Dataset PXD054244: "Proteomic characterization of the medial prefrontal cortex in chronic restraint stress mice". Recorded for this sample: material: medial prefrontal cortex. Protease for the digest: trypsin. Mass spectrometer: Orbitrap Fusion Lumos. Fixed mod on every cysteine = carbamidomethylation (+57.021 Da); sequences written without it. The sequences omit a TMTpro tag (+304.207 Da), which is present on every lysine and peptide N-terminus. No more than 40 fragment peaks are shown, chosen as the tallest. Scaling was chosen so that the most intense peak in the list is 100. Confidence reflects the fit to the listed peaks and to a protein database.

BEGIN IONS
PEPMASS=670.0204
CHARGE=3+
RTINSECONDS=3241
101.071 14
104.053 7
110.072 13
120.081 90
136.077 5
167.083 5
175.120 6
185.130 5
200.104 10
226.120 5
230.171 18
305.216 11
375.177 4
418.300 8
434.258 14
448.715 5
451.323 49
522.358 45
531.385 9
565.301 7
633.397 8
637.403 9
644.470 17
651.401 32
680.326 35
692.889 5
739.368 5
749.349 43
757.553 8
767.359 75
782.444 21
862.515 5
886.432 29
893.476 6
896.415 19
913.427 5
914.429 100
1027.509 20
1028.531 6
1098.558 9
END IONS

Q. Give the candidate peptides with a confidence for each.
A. {"EMDSFLAQMEAK": 0.99}

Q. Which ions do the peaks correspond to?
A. [(101.071, "immonium Q"), (104.053, "immonium M"), (120.081, "immonium F"), (185.130, "int LA"), (200.104, "int AQ"), (305.216, "tag ion"), (434.258, "b1"), (451.323, "y1"), (522.358, "y2"), (565.301, "b2"), (633.397, "y3-18"), (651.401, "y3"), (680.326, "b3"), (739.368, "a4"), (749.349, "b4-18"), (767.359, "b4"), (782.444, "y4"), (886.432, "a5"), (893.476, "y5-17"), (896.415, "b5-18"), (914.429, "b5"), (1027.509, "b6"), (1098.558, "b7")]

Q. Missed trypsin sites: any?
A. None present.

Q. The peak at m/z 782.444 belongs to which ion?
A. m/z 782.444, ion y4, the last 4 residues (MEAK), charge 1+.

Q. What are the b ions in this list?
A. b1, b2, b3, b4, b5, b6 and b7.